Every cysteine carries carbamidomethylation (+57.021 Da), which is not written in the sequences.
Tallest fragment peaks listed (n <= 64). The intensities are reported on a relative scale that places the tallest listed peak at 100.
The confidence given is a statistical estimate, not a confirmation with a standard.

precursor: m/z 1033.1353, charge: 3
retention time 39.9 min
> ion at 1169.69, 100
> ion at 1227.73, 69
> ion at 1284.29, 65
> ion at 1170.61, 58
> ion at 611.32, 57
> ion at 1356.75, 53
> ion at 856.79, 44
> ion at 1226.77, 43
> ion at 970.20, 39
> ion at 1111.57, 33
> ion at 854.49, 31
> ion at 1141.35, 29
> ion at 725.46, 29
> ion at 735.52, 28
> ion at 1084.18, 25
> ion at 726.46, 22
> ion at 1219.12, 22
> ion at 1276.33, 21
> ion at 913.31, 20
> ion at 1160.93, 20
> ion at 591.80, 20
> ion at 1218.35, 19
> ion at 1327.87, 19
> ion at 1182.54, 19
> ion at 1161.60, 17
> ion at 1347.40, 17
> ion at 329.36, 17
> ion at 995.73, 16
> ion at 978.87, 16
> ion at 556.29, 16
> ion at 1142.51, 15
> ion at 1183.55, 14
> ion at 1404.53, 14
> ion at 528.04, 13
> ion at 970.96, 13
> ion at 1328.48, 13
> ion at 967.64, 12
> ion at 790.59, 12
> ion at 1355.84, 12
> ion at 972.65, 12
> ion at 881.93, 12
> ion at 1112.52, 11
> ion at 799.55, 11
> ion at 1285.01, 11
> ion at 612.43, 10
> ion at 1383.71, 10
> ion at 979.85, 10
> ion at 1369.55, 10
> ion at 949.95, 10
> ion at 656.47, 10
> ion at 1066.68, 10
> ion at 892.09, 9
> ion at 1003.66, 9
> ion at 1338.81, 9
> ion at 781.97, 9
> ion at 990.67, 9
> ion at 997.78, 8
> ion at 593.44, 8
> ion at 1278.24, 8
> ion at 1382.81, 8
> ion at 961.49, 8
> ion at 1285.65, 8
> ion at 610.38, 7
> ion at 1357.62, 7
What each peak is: 329.36 -> y3 | 611.32 -> y6 | 725.46 -> y7 | 854.49 -> y8 | 967.64 -> y9 | 1111.57 -> y11 | 556.29 -> y11(2+) | 1182.54 -> y12 | 591.80 -> y12(2+) | 656.47 -> y13(2+) | 1382.81 -> y14 | 735.52 -> y15(2+) | 799.55 -> y16(2+) | 970.20 -> y19(2+) | 1084.18 -> y21(2+) | 1169.69 -> y23(2+) | 1226.77 -> y24(2+) | 1284.29 -> y25(2+) | 1327.87 -> y26(2+) | 990.67 -> y30(3+) | 593.44 -> y6-H2O | 1369.55 -> b15-NH3 | 856.79 -> y17(2+) or y25(3+) | 913.31 -> b11-H2O or y18(2+) | 1141.35 -> y22(2+) or b13-H2O | 612.43 -> y6 13C | 1112.52 -> y11 13C | 1183.55 -> y12 13C
Likeliest peptide: AGGSNGSNN[Deamidated]GNNNNLNQSAEAGSIENPGKPGR (low, 45%) or AGGSN[Deamidated]GSNNGNNNNLNQSAEAGSIENPGKPGR (very low, 20%) or AGGSNGSN[Deamidated]NGNNNNLNQSAEAGSIENPGKPGR (very low, 10%) or AGGSNGSNNGN[Deamidated]NNNLNQSAEAGSIENPGKPGR (very low, 5%)
The fragments leave the site open.
From protein: Interference hedgehog (ihog, Q9VM64) | Residues: 830-861 | Precursor neutral mass: 3096.384 Da

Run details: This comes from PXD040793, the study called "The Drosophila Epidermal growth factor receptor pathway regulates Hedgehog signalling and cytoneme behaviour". The sample derives from Drosophila melanogaster. The sample: material: whole larvae; genotype: act-Gal4, Gal80ts > UAS-Ihog-RFP; treatment: RFP-Trap pull-down of Ihog-RFP; time: 18 h transgene expression; extract: RFP-Trap immunoprecipitate. Digestion protease: trypsin. Measured on LTQ Orbitrap Velos (CID). Fragment tolerance: 0.5 m/z.